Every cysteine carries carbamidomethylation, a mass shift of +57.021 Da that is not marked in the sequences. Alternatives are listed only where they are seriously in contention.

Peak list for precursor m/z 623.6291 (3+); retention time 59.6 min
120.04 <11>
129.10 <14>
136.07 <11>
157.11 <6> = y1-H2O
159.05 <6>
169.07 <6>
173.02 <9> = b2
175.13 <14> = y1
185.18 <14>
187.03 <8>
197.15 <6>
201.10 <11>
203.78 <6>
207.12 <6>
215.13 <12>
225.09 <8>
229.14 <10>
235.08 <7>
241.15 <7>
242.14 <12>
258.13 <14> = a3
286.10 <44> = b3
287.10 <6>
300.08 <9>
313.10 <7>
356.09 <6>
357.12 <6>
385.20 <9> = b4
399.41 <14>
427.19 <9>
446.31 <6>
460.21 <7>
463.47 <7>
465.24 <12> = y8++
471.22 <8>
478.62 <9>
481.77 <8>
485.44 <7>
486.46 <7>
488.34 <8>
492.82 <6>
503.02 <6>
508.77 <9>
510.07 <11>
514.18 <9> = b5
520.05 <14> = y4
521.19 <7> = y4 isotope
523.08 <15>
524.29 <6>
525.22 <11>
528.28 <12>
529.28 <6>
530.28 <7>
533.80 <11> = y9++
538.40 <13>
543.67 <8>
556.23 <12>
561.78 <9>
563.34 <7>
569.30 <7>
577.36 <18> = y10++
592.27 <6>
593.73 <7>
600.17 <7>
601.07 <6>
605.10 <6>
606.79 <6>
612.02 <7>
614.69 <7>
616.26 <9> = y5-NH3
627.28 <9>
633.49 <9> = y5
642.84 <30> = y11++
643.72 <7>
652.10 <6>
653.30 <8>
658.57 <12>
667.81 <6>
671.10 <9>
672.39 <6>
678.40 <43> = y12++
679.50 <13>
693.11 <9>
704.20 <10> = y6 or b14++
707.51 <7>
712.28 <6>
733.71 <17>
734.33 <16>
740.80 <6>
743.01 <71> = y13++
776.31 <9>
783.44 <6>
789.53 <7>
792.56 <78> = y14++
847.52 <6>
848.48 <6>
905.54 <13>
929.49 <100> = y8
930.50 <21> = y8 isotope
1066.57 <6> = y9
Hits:
- DGLVEAMSHPQALGQCR [firm, 99%]
Matched intensity: 45%; Neutral mass: 1867.865 Da

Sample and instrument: Species listed for the study: Rhizobium sp. Leaf68 and Sphingomonas sp. Leaf257. Enzyme used for proteolysis: trypsin. Recorded with HCD fragmentation (instrument: Orbitrap Fusion). Fragment masses are of low resolution, good to about 0.5 m/z.